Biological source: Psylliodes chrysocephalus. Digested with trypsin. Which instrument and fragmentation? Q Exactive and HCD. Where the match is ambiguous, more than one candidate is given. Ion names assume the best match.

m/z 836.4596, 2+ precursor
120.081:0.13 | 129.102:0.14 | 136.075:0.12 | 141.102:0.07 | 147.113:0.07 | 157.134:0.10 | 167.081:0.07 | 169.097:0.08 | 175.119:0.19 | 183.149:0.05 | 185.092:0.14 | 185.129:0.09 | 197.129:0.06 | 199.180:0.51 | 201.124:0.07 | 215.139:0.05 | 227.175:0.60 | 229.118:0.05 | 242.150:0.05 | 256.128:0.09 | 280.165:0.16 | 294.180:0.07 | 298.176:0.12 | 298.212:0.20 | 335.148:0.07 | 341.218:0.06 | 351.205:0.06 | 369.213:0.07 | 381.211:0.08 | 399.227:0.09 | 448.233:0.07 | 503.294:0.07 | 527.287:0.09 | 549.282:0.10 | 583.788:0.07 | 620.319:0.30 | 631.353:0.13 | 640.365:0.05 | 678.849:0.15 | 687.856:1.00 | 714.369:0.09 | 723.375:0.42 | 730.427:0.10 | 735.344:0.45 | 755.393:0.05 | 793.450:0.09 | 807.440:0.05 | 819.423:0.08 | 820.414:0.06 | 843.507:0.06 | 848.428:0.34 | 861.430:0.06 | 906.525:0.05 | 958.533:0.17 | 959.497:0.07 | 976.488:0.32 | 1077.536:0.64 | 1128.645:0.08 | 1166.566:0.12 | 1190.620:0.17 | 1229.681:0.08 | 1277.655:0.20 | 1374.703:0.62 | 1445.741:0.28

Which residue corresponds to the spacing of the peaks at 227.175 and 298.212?
For a gap of 71.037, the match is alanine (A), with residue mass 71.037.

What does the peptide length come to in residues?
Residue count: 15.

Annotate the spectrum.
141.102 is internal AP-CO | 157.134 is internal IA-CO | 167.081 is internal PS-H2O | 169.097 is internal AP | 175.119 is y1 | 185.092 is internal PS | 185.129 is internal IA | 197.129 is internal LT-H2O | 199.180 is a2 | 201.124 is internal SL | 215.139 is internal LT | 227.175 is b2 | 229.118 is internal ID | 256.128 is internal APS | 280.165 is internal PSL-H2O | 298.176 is internal PSL | 298.212 is b3 | 335.148 is y2 | 369.213 is internal IAPS | 448.233 is y3 | 549.282 is y4 | 620.319 is y5 | 640.365 is internal PSLTQI | 678.849 is y12-H2O++ | 687.856 is y12++ | 714.369 is y13-H2O++ | 723.375 is y13++ | 735.344 is y6 | 848.428 is y7 | 976.488 is y8 | 1077.536 is y9 | 1190.620 is y10 | 1277.655 is y11 | 1374.703 is y12 | 1445.741 is y13

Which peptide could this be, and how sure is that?
IIAPSLTQIDATLC(+57.02)R, secure, 99%
Further peaks fit a co-eluting peptide: LQVEHTVTEEITGIDLVQSQIR (3+), giving 242.150 is b2 | 341.218 is b3 | 503.294 is y4 | 631.353 is y5 | 807.440 is b7 | 843.507 is y7 | 958.533 is y8 | 1166.566 is b10 | 1229.681 is y11